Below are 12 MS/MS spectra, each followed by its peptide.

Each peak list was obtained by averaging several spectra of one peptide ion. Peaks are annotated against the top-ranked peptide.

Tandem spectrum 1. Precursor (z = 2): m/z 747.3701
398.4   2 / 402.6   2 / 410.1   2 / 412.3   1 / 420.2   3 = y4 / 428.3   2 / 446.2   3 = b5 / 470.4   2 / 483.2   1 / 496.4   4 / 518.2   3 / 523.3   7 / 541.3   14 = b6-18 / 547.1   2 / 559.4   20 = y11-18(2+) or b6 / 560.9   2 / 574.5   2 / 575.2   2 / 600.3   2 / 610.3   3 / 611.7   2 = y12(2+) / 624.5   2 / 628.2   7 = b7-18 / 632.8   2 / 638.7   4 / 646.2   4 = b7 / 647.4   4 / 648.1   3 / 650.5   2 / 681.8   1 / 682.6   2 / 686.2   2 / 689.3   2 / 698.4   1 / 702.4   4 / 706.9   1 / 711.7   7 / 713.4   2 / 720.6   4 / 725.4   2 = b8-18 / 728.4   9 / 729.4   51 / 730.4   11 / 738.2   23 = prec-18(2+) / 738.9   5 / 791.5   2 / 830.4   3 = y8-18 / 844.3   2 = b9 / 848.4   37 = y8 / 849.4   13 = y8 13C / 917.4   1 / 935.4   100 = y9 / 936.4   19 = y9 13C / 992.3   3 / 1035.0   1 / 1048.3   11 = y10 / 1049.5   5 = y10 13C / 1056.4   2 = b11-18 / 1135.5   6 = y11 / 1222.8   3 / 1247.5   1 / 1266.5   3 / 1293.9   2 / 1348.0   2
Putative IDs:
  AEASSISPTTETATK (0.99)
Calculated mass: 1492.7257 Da
Explained intensity: 61%
Protein: Exocyst complex component sec5 (sec5, O94598)
Species: Schizosaccharomyces pombe

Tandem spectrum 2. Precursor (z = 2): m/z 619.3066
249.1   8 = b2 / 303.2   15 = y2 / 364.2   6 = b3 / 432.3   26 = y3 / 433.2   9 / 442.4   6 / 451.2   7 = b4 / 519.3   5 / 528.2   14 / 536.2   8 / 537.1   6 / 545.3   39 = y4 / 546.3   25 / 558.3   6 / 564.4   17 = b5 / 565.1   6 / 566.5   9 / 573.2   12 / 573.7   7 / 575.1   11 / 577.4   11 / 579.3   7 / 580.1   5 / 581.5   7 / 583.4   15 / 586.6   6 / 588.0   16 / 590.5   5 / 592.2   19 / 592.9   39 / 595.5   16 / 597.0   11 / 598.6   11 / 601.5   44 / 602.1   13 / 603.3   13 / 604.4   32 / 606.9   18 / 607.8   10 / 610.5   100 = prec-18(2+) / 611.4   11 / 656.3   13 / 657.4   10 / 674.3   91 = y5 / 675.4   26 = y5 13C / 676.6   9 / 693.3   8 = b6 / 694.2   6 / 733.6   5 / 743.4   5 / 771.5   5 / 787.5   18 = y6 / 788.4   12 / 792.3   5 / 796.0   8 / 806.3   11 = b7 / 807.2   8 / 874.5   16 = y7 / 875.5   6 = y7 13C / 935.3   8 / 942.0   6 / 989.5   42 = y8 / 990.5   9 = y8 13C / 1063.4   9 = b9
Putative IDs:
  FTDSIELEQR (0.99)
Calculated mass: 1236.5986 Da
Explained intensity: 46%
Protein: Inositol phosphorylceramide synthase regulatory subunit kei1 (kei1, O13994)
Species: Schizosaccharomyces pombe

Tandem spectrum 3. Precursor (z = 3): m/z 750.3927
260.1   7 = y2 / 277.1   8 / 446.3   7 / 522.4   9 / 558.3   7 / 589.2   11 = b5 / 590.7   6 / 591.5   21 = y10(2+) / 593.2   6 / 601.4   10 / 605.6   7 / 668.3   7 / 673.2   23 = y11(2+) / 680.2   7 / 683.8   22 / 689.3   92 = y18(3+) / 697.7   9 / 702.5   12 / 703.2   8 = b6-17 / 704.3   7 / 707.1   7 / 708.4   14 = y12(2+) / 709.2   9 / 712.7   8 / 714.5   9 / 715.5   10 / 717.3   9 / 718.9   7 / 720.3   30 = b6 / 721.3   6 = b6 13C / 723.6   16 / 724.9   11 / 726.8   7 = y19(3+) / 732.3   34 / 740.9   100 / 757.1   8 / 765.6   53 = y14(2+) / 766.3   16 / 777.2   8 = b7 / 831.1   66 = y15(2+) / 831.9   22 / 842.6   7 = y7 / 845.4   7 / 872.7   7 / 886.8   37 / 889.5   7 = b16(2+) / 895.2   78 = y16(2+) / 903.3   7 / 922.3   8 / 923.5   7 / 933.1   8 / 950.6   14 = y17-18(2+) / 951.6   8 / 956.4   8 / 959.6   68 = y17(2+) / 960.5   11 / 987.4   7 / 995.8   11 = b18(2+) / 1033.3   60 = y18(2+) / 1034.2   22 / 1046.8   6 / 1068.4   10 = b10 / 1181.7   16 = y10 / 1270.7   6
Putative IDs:
  ALFEQMGGAYPELITRPDIK (0.99)
Calculated mass: 2248.1562 Da
Explained intensity: 53%
Protein: Uracil-regulated protein 1 (urg1, Q9US41)
Species: Schizosaccharomyces pombe

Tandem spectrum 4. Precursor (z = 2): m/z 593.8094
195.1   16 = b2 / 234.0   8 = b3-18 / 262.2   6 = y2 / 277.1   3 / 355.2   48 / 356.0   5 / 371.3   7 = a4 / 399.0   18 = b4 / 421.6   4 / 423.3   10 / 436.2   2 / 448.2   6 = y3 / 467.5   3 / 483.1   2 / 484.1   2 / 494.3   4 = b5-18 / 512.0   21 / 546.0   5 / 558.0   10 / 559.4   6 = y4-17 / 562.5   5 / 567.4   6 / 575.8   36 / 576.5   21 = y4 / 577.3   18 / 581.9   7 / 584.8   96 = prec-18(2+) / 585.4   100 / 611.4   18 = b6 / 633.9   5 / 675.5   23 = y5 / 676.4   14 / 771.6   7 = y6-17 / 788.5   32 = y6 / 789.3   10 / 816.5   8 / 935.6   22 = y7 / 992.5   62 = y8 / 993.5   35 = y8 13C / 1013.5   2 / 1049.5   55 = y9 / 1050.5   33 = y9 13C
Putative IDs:
  HGGFLVQWSR (0.99)
Calculated mass: 1185.6043 Da
Explained intensity: 59%
Protein: Large ribosomal subunit protein mL41 (mrpl27, Q5WRL1)
Species: Schizosaccharomyces pombe

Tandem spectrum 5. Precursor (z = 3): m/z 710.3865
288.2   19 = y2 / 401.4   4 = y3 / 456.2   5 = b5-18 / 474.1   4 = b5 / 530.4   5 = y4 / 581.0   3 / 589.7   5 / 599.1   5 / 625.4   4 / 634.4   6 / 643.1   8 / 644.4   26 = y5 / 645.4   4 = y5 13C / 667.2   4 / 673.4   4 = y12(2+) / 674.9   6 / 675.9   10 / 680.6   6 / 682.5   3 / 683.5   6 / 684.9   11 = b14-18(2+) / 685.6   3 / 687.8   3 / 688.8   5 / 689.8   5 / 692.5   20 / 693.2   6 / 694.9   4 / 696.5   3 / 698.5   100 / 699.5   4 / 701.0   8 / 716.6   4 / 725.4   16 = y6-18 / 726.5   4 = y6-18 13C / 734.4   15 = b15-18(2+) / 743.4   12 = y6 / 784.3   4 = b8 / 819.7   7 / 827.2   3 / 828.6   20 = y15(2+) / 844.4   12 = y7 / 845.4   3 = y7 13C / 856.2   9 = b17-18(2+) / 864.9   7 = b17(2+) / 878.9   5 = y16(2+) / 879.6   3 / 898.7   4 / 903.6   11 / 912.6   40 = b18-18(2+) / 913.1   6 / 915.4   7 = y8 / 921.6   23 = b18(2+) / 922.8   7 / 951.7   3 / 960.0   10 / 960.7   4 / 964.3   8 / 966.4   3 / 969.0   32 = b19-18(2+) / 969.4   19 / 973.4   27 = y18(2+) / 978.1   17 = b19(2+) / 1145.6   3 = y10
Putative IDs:
  ALTSTPNVTVTEATVNELLR (0.99)
Calculated mass: 2128.1376 Da
Explained intensity: 52%
Protein: Squalene epoxidase erg1 (erg1, Q9C1W3)
Species: Schizosaccharomyces pombe

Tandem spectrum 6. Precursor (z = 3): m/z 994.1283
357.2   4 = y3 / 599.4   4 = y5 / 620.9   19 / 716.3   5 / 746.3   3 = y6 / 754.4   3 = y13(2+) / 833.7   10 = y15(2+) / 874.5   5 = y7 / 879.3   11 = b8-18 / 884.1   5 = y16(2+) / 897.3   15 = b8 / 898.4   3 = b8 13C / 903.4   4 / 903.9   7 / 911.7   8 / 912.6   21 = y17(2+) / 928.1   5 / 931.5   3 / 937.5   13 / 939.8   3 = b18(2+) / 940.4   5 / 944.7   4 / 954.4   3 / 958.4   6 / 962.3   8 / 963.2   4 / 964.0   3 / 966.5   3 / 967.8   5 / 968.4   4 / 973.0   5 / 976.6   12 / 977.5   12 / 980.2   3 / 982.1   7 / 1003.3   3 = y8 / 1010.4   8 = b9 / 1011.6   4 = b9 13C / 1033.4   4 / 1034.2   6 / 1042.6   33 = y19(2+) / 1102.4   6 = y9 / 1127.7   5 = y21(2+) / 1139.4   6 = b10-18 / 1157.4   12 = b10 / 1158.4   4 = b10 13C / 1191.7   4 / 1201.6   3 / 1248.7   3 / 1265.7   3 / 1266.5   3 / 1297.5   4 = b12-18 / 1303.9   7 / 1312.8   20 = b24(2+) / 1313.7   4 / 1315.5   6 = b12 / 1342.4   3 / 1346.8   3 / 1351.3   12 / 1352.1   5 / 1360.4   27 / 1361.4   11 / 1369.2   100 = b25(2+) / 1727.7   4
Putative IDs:
  ESDTFM(+15.99)GIIFGTGTNGAYVEQM(+15.99)NQIPK (0.99)
Calculated mass: 2979.3630 Da
Explained intensity: 54%
Protein: Hexokinase-2 (hxk2, P50521)
Species: Schizosaccharomyces pombe

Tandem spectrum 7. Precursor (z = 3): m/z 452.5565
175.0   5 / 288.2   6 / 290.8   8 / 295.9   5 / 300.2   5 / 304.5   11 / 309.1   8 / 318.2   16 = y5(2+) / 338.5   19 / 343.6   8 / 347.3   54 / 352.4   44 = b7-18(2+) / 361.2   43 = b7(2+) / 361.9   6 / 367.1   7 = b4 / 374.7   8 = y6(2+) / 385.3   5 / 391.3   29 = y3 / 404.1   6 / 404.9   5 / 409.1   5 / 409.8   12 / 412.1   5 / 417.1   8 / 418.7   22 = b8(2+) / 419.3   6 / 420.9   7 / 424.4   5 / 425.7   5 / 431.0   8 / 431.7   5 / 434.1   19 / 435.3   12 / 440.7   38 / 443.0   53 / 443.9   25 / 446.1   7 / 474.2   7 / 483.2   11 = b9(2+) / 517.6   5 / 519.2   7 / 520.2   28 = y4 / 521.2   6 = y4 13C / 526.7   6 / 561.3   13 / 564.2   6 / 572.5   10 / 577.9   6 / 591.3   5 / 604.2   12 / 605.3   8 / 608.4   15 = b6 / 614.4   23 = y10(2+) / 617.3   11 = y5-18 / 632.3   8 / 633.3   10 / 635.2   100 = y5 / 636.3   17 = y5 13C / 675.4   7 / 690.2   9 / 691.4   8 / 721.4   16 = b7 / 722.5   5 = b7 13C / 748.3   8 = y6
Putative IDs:
  GATHQLLDESER (0.99)
Calculated mass: 1354.6477 Da
Explained intensity: 45%
Protein: Probable T-complex protein 1 subunit beta (cct2, Q10147)
Species: Schizosaccharomyces pombe

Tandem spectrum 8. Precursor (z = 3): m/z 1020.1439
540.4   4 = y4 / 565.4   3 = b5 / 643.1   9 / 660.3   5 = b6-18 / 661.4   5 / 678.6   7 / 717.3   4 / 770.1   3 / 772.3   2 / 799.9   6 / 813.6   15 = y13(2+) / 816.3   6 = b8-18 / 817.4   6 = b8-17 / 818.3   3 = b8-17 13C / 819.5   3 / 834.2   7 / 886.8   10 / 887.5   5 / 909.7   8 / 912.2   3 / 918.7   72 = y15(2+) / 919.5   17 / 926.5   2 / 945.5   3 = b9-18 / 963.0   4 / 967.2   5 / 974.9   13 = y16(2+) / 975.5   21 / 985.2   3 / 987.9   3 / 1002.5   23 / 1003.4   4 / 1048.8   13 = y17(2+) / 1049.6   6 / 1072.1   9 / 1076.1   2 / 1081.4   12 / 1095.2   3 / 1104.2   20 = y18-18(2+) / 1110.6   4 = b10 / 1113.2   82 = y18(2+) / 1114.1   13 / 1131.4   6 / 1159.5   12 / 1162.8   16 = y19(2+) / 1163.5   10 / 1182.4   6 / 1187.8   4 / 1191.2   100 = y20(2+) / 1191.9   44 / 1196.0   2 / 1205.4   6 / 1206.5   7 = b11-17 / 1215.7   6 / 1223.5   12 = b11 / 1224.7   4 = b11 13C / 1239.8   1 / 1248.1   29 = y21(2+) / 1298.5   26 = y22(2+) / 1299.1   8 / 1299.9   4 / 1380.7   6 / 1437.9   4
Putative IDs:
  ANDYTLGVEM(+15.99)IPLSM(+15.99)GEFFEEIDHIR (0.90)
Calculated mass: 3057.4100 Da
Explained intensity: 58%
Protein: Syntaxin-like protein psy1 (psy1, Q9USH7)
Species: Schizosaccharomyces pombe

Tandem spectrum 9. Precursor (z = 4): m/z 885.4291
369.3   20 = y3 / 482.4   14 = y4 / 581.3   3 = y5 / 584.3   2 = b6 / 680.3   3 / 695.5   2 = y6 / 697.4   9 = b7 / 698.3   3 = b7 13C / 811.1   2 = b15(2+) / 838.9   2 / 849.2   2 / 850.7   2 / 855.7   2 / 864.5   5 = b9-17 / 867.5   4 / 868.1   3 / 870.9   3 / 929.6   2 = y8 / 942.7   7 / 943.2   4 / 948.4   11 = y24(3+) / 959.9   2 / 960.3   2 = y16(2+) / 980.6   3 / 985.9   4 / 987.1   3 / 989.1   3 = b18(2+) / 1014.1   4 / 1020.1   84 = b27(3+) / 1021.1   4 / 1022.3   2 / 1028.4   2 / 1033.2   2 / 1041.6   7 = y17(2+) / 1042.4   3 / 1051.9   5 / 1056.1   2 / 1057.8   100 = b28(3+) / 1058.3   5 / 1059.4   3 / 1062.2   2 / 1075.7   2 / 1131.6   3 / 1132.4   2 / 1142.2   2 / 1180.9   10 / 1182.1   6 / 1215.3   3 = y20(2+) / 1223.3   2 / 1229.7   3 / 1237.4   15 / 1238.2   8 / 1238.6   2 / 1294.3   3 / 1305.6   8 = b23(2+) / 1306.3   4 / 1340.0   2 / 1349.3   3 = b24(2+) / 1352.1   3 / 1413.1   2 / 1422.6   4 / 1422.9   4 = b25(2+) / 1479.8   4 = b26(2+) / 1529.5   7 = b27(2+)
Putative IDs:
  AQGVDIIPSNDFSLYDQIM(+15.99)DHSFSFNVIPPR (0.90)
Calculated mass: 3537.6875 Da
Explained intensity: 66%
Protein: Probable 5-methyltetrahydropteroyltriglutamate--homocysteine methyltransferase (met26, Q9UT19)
Species: Schizosaccharomyces pombe

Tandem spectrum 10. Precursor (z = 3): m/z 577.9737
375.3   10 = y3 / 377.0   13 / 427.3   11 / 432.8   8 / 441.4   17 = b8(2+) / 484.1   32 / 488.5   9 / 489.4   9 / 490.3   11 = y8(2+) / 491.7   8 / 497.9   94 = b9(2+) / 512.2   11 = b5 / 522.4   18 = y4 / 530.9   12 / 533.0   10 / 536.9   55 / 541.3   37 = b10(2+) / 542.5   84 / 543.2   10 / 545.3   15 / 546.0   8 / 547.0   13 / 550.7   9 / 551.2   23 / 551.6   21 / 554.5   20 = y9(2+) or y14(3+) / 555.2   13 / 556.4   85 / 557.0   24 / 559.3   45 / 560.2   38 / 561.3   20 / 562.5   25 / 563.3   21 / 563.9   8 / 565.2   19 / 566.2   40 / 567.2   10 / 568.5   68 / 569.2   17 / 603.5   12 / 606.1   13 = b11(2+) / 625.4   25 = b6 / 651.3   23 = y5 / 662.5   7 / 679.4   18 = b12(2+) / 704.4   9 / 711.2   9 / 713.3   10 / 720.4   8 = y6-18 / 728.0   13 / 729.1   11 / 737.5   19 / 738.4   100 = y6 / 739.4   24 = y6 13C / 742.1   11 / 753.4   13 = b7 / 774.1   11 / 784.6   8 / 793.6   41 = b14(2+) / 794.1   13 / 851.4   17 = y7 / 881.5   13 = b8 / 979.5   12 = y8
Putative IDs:
  AHVFGIQQLSEFDIK (0.99)
Calculated mass: 1730.8992 Da
Explained intensity: 37%
Protein: Ubiquitin-activating enzyme E1-like (uba2, O42939)
Species: Schizosaccharomyces pombe

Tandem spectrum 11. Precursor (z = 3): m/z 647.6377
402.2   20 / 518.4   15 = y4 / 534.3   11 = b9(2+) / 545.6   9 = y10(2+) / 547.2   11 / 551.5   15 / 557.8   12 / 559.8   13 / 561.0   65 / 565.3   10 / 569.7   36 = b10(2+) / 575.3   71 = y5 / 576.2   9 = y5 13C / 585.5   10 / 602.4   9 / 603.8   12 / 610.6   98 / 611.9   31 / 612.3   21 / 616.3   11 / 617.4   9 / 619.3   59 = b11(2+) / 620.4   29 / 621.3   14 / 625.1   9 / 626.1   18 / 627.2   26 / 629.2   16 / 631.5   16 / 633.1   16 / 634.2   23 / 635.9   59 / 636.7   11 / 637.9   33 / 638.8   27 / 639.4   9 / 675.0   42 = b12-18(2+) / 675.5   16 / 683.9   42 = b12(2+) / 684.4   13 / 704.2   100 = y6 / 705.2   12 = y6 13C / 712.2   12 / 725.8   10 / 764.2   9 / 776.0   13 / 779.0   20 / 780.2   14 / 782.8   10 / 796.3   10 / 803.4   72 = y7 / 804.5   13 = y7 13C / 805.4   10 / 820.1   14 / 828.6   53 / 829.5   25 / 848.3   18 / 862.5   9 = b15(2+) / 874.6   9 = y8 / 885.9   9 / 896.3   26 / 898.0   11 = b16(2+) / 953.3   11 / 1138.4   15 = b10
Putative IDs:
  DDELEHLNTAVEGWNAK (0.99)
Calculated mass: 1939.8912 Da
Explained intensity: 36%
Protein: 5-demethoxyubiquinone hydroxylase, mitochondrial (coq7, O74826)
Species: Schizosaccharomyces pombe

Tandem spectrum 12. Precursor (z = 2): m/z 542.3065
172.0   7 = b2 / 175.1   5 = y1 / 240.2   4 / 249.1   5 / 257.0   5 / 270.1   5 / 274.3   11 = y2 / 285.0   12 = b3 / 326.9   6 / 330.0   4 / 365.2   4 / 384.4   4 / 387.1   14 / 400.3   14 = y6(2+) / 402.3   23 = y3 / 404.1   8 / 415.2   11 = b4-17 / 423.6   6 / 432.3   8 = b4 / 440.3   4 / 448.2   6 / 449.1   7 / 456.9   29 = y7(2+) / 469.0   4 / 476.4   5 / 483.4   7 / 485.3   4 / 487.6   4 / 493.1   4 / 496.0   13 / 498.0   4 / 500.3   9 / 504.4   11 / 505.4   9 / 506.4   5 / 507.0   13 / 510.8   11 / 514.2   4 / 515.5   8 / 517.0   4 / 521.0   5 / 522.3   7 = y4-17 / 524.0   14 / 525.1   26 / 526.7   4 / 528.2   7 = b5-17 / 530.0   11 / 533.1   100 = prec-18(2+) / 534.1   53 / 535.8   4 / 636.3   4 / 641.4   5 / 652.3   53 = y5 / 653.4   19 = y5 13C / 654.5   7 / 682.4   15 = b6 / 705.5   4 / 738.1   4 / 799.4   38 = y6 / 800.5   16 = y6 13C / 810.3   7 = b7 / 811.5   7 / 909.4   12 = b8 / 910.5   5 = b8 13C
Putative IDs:
  GNLFIHQVR (0.99)
Calculated mass: 1082.5985 Da
Explained intensity: 53%
Protein: V-type proton ATPase subunit a (vph1, O13742)
Species: Schizosaccharomyces pombe

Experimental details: Organism: Schizosaccharomyces pombe. Fragmentation = CID. Fragment m/z values are accurate only to about 0.5.